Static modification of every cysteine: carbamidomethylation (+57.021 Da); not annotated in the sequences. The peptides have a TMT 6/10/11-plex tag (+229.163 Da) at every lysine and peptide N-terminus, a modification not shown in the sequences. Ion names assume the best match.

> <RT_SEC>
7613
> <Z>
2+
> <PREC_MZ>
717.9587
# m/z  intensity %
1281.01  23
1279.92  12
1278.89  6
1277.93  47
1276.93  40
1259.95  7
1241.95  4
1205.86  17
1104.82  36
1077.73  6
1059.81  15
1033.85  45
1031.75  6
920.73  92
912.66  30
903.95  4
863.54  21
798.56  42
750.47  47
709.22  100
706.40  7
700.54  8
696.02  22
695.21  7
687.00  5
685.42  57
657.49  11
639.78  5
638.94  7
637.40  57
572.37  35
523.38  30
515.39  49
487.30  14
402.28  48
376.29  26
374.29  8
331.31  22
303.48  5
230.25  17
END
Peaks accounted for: 331.31 -> b1, 374.29 -> a2, 376.29 -> y1, 402.28 -> b2, 487.30 -> a3, 515.39 -> b3, 523.38 -> y2, 572.37 -> b4, 637.40 -> y3, 657.49 -> a5, 685.42 -> b5, 709.22 -> precursor-H2O++, 750.47 -> y4, 798.56 -> b6, 863.54 -> y5, 912.66 -> b7, 920.73 -> y6, 1031.75 -> a8, 1033.85 -> y7, 1059.81 -> b8, 1104.82 -> y8
Peptide: TALGLLNFK (confidence 99%)
Formula: C62[13C]8H117N13[15N]2O16
Matched intensity: 76%
Bond coverage: 8 of 8
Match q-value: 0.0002
Taxon: Paratrimastix pyriformis
Measured neutral mass: 1433.903 Da

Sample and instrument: The sample analysed here came from Paratrimastix pyriformis. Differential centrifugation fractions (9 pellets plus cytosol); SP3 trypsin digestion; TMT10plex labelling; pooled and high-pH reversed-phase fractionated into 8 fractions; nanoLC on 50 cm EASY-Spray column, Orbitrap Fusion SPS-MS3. Recorded for this sample: material: cells; tmt channels: differential centrifugation subcellular fractions (LOPIT). Digestion: trypsin. Instrument = Orbitrap Fusion; fragmentation = CID. Fragment m/z values are accurate only to about 0.5.